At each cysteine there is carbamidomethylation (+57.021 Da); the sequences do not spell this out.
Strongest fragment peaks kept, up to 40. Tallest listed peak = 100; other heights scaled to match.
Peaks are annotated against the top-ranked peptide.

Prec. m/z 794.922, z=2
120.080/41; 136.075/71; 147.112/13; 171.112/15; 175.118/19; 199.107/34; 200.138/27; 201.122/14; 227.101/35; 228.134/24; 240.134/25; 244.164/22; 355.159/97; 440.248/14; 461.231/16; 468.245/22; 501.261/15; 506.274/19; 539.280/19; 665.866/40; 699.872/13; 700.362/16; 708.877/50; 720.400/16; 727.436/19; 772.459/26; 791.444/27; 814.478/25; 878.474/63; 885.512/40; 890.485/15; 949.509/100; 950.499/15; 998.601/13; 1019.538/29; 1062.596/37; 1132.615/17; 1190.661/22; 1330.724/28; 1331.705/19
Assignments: y1 +R 175.118; y4 +AM[Oxidation]L 506.274; y6 +TL 720.400; y7 +A 791.444; y8 +S 878.474; y9 +A 949.509; y10 +I 1062.596; y11 +Q 1190.661; y13^2+ +PE 708.877; y8-CH4SO 814.478; y9-CH4SO 885.512; y10-CH4SO 998.601; y13-H2O^2+ 699.872; y13-NH3^2+ 700.362; PEQ internal 355.159; PEQI internal 468.245; PEQIA internal 539.280
Leading candidate: ATPEQIASATLAM[Oxidation]LR, 0.99
Modified residues: oxidation on M13; Chemical formula: C67H117N19O23S; Calculated monoisotopic mass: 1587.8290 Da; Explained intensity: 51%; Backbone bonds with an ion: 9 of 14; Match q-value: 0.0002; Observed mass: 1587.829 Da

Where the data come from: The biological material was derived from Marchantia polymorpha. Conditions of this sample: run type: fraction series; material: thallus with rhizoids; pooled conditions: Tak-1, Tak-2, Mpfer-1, Mpmri-1; extract: strong cation exchange fractionation; fraction: SCX fraction 6. The digesting enzyme was trypsin. The peptide ions were fragmented by HCD; the mass spectrometer was Q Exactive Plus.